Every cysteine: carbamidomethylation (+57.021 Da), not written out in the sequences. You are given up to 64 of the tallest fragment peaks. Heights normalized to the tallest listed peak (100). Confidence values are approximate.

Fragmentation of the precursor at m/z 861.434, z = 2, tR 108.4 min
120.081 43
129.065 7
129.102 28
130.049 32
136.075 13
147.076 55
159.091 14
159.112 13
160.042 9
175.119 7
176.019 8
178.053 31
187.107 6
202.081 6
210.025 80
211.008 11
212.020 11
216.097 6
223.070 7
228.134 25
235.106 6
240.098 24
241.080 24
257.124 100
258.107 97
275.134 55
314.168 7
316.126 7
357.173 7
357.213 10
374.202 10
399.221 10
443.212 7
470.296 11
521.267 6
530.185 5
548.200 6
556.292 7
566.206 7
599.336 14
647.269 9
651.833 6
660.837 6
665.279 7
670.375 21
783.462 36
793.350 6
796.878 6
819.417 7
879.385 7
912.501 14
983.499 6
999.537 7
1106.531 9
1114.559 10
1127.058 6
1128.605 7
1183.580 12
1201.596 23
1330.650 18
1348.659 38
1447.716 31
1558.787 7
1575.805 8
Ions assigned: 147.076 is y1 +Q; 275.134 is y2 +Q; 374.202 is y3 +V; 521.267 is y4 +F; 357.213 is b3 +VKE; 470.296 is b4 +I; 599.336 is b5 +E; 670.375 is b6 +A; 783.462 is b7 +I; 912.501 is b8 +E; 999.537 is b9 +S; 1114.559 is b10 +D; 1201.596 is b11 +S; 1348.659 is b12 +F; 1447.716 is b13 +V; 1575.805 is b14 +Q; 129.065 is y1-H2O; 130.049 is y1-NH3; 257.124 is y2-H2O; 258.107 is y2-NH3; 357.173 is y3-NH3; 1183.580 is b11-H2O; 1330.650 is b12-H2O; 228.134 is VQ internal; 235.106 is SF internal; 314.168 is IEA internal; 443.212 is EIEA internal; 120.081 is imm F
Proposed peptide: VKEIEAIESDSFVQQ
Estimated confidence: 0.99
Also possible: none
Mods: none
Elemental formula: C75H120N18O28
Cleavages seen: 12 of 14
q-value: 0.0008
Neutral mass: 1720.853 Da
Residues the ladder does not order: V1-E3

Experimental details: The study's record names Homo sapiens and Mus musculus. Proteolysis was carried out with trypsin. Tandem mass spectra were obtained on Q Exactive.